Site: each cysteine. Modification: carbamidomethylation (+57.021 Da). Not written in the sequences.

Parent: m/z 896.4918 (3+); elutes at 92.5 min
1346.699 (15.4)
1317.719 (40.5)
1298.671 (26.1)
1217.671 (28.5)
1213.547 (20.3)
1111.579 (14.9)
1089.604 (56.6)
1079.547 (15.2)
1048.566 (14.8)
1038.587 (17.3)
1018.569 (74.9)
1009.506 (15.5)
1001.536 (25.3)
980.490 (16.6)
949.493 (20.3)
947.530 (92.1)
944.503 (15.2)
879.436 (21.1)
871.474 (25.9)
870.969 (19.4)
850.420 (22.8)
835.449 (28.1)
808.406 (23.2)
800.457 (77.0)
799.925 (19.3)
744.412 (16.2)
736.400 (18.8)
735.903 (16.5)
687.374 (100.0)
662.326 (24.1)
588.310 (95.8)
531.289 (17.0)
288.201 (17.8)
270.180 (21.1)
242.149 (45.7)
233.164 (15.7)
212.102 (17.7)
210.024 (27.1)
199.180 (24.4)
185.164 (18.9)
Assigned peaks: 242.149 = b2, 270.180 = internal LVG, 531.289 = y5, 588.310 = y6, 687.374 = y7, 735.903 = b12^2, 736.400 = b12^2 13C, 799.925 = b13^2, 800.457 = y8, 835.449 = b14^2, 870.969 = b15^2, 871.474 = b15^2 13C, 944.503 = b16^2, 947.530 = y9, 1001.536 = y10-NH3, 1018.569 = y10, 1089.604 = y11, 1217.671 = y12, 1346.699 = y13
Plausible peptides:
1) LQVTRKLLEMEEQAAFLVGSATPR (prob. 90%)
Elemental formula: C118H199N33O36S; Calculated monoisotopic mass: 2686.4476 Da; Intensity explained: 65%; Backbone bonds with an ion: 10 of 23; Taxon: Homo sapiens; Neutral mass: 2686.454 Da; Residues the ladder does not order: L1-Q2, V3-E11, S20-R24

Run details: Sample species: Homo sapiens. The sample: material: lung tissue; clinical group: adjacent non-malignant lung tissue; method: nanoLC-MS/MS, Q Exactive Plus, data-dependent, label-free. Protease used: trypsin. The spectra were recorded with HCD fragmentation.